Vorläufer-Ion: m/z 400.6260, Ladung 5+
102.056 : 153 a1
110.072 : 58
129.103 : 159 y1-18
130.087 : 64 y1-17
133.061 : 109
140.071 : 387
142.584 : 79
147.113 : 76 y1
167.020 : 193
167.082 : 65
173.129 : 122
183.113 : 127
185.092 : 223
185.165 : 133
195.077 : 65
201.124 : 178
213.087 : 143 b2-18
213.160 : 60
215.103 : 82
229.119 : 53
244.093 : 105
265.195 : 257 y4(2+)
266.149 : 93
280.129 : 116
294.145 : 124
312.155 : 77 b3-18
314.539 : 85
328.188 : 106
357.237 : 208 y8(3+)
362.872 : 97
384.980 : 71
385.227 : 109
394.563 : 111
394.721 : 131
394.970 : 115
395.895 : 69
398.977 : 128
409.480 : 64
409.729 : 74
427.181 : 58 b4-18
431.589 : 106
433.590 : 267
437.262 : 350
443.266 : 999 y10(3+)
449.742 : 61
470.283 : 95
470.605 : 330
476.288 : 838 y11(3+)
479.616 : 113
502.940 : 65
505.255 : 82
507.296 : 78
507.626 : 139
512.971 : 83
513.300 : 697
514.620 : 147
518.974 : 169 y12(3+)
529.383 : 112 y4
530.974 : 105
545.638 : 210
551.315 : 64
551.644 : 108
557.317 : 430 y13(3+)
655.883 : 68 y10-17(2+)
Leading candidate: ETVDQVEELRRDLRIK
Confidence: 0.90
Mods: none | Precursor mass error: +3.9 ppm | Bonds covered: 7 of 15 | Taxon: Homo sapiens | Precursor neutral mass: 1998.094 Da

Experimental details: The sample derives from Homo sapiens. Recorded for this sample: method: Q Exactive, LC-MS/MS. enzyme=trypsin. Fragmentation was carried out by HCD.